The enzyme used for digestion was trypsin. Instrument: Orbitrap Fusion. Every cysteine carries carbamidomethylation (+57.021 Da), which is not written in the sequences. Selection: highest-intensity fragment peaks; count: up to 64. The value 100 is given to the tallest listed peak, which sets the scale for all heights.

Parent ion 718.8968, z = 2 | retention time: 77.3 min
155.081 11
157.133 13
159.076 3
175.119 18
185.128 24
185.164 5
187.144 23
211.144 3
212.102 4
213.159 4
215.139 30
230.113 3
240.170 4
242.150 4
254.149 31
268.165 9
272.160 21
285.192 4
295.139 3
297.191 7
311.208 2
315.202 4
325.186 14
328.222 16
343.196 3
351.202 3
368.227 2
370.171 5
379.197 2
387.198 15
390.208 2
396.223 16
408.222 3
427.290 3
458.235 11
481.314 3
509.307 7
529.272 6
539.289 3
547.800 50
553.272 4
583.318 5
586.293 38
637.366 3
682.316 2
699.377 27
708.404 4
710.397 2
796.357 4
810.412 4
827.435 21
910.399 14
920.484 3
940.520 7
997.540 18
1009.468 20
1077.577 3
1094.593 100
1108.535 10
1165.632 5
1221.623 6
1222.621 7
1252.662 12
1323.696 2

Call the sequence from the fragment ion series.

In neutral form, the 2+ precursor at m/z 718.8968 has a mass of 1435.779 Da.

In the y series, reading runs from the C-terminus and begins at water plus a proton (19.018):
y1 175.119: +156.101 = R
y3 387.198: +212.079 = possibly D + P (order not shown)
y4 458.235: +71.037 = A
y5 529.272: +71.037 = A
y6 586.293: +57.021 = G
y7 699.377: +113.084 = L/I
y8 827.435: +128.058 = Q
y9 940.520: +113.085 = L/I
y10 997.540: +57.020 = G
y11 1094.593: +97.053 = P
y12 1165.632: +71.039 = A
y13 1252.662: +87.030 = S
y14 1323.696: +71.034 = A
What is left from the last y ion to MH+: 113.09 = L/I

Reading from the N-terminal end, the b series starts at a proton (1.007):
b2 185.128: +184.121 = possibly A + L/I (order not shown)
b3 272.160: +87.032 = S
b4 343.196: +71.036 = A

These steps get as far as LASAPGLQLGAA[212.079]R, leaving the gaps open. L is written for L/I.

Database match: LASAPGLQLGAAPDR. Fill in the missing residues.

Gap 212.079 -> PD (212.080)
The peptide's calculated mass is 1435.778 Da.

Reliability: near certain
Assigned peaks: {"PG internal": 155.081, "a2": 157.133, "AS internal": 159.076, "y1": 175.119, "b2": 185.128, "ASA-H2O internal": 212.102, "ASA internal": 230.113, "LQ internal": 242.150, "b3-H2O": 254.149, "PGL internal": 268.165, "b3": 272.160, "a4": 315.202, "b4-H2O": 325.186, "b4": 343.196, "y3-NH3": 370.171, "y3": 387.198, "PGLQ internal": 396.223, "y4": 458.235, "PGLQL internal": 509.307, "y5": 529.272, "y11-NH3++": 539.289, "y11++": 547.800, "y12++": 583.318, "y6": 586.293, "y7": 699.377, "y8-NH3": 810.412, "y8": 827.435, "y9": 940.520, "y10": 997.540, "y11": 1094.593, "y12": 1165.632, "y13": 1252.662, "y14": 1323.696}
Another precursor seems to contribute: TLLVVNNEYTNR (2+, m/z 718.38): b2 215.139, b3 328.222, y3 390.208, b4 427.290, y4 553.272, y5 682.316, y6 796.357, y7 910.399, y8 1009.468, y9 1108.535, y10 1221.623